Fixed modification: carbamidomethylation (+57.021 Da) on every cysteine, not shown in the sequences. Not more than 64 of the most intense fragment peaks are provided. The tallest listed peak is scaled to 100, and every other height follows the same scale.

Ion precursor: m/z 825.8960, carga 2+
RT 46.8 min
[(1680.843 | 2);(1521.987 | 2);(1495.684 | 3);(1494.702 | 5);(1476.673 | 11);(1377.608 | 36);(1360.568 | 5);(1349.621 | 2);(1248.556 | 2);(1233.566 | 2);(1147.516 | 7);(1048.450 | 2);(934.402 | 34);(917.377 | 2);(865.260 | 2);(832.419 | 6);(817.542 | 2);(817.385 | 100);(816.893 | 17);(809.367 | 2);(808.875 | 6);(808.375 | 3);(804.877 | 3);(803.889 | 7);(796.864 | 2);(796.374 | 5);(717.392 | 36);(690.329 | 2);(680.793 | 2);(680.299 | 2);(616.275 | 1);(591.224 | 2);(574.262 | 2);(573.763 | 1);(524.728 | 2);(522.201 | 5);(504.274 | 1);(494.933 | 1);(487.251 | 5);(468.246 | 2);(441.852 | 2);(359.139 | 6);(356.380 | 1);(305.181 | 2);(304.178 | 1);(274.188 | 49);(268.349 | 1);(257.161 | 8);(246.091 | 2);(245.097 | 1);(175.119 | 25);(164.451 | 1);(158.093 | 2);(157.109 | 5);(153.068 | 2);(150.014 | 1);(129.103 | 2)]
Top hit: RFNSANEDNVTQ(deam)VR - firm
Modified residues: deamidation on Q12
Precursor error: +1.0 ppm
Matched intensity: 83%
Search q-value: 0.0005
Species: Mus musculus
Measured neutral mass: 1649.777 Da
Order not fixed by the main ion series: S4-N6
Peak annotations:
157.11  y1-H2O
158.09  y1-NH3
175.12  y1
257.16  y2-NH3
274.19  y2
304.18  b2
504.27  y4
524.73  b9^2+
574.26  b10^2+
616.28  b11-NH3^2+
680.30  b12-H2O^2+
680.79  b12-NH3^2+
690.33  b6
717.39  y6
816.89  parent-H2O^2+
817.39  parent-NH3^2+
832.42  y7
917.38  b8-NH3
934.40  b8
1048.45  b9
1147.52  b10
1233.57  y11
1248.56  b11
1349.62  a12
1360.57  b12-NH3
1377.61  b12
1476.67  b13
1494.70  y13

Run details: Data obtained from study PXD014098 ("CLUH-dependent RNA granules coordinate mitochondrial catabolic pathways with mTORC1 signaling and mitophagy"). Derived from Mus musculus. Sample conditions: material: primary hepatocytes; genotype: liver-specific Cluh knockout. The digesting enzyme was trypsin. Mass spectrometer Q Exactive, fragmentation HCD.